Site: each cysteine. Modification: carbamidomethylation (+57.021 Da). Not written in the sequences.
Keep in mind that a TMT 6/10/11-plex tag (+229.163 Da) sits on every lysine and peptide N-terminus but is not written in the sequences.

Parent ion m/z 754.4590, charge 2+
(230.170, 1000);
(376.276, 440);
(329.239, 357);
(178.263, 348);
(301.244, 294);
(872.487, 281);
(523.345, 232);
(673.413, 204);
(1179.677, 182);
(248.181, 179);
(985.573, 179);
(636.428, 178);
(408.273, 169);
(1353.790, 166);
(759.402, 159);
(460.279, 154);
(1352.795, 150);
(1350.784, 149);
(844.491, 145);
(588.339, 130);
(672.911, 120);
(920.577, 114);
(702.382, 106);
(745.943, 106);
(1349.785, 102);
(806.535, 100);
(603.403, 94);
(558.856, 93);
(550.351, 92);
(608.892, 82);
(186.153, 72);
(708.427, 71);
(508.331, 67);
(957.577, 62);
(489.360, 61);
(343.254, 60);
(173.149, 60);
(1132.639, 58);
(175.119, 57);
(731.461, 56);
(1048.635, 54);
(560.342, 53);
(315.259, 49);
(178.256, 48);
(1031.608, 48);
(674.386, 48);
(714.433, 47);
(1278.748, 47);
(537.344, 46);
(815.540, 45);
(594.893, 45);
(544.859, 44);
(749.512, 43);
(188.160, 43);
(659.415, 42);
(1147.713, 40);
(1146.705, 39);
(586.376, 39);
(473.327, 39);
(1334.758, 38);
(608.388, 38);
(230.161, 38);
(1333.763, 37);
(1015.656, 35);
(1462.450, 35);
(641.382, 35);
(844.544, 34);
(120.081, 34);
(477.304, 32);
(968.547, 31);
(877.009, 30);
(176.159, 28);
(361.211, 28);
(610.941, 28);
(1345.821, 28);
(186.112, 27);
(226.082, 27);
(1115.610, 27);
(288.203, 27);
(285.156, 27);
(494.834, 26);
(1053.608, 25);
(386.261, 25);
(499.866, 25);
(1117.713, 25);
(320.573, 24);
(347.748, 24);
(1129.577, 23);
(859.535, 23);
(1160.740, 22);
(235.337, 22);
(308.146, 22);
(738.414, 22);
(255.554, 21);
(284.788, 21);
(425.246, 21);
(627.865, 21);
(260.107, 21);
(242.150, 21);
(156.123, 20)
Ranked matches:
1. VMQNGLLFK (0.99)
Calculated mass: 1506.8998 Da
Error: +2.4 ppm
Explained intensity: 53%
Bond coverage: 8 of 8
Observed mass: 1506.903 Da
Stretches of unproven order: none
Explained peaks: 376.276 is y1; 523.345 is y2; 636.428 is y3; 749.512 is y4; 806.535 is y5; 920.577 is y6; 1048.635 is y7; 1179.677 is y8; 329.239 is b1; 460.279 is b2; 588.339 is b3; 702.382 is b4; 759.402 is b5; 872.487 is b6; 985.573 is b7; 1132.639 is b8; 1031.608 is y7-NH3; 968.547 is b7-NH3; 1115.610 is b8-NH3; 301.244 is a1; 560.342 is a3; 674.386 is a4; 844.491 is a6; 957.577 is a7; 745.943 is precursor-NH3²⁺; 285.156 is internal NGL; 120.081 is imm(F); 230.170 is cleaved tag

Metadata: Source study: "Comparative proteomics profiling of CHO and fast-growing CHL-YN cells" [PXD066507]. In terms of species, the sample is from Cricetulus griseus. Sample conditions: tmt channels: CHO-K1-IgG cells, CHL-YN-IgG cells, lung tissue (triplicates); fraction: 23. Digestion protease: trypsin. Which instrument and fragmentation? Orbitrap Fusion Lumos and HCD.